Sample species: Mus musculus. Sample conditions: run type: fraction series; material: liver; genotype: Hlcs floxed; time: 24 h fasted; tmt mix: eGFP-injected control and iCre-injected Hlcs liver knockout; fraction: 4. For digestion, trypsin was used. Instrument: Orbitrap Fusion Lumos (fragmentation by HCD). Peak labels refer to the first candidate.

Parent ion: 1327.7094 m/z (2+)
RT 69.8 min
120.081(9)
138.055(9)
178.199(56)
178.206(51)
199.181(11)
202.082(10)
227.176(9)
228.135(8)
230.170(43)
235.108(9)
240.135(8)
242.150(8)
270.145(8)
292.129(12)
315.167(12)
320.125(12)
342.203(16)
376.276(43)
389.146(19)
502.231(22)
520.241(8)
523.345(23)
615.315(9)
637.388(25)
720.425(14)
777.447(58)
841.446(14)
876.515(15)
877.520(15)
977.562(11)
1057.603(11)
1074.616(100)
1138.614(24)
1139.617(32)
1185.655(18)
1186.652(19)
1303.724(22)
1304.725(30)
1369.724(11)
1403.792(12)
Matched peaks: 376.276 (y1 +K[TMT6plex]); 523.345 (y2 +F); 637.388 (y3 +N); 841.446 (y5 +GM[Oxidation]); 1138.614 (y8 +PTV); 227.176 (b2 +LL); 342.203 (b3 +D); 720.425 (y4-CH4SO); 777.447 (y5-CH4SO); 876.515 (y6-CH4SO); 977.562 (y7-CH4SO); 1074.616 (y8-CH4SO); 1303.724 (y10-CH4SO); 615.315 (b6-H2O); 199.181 (a2); 292.129 (int(FGS)); 315.167 (int(LSN)); 320.125 (int(DFG)); 502.231 (int(PTVGM[Oxidation])); 120.081 (F immonium); 230.170 (intact tag); 877.520 (y6-CH4SO M+1); 1139.617 (y8 M+1); 1304.725 (y10-CH4SO M+1)
Proposed sequence: LLDFGSLSNLQVTQPTVGM[Oxidation]NFK[TMT6plex]
P(correct): 90%
Runners-up: none in contention
PTMs: oxidation on M19 and a TMT 6/10/11-plex tag on K22
Molecular formula: C116[13C]4H193N28[15N]O36S
Bond coverage: 7 of 21
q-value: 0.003
Protein match: Small ribosomal subunit protein eS17 (Rps17, P63276)
Protein positions: 108-129
Species: Mus musculus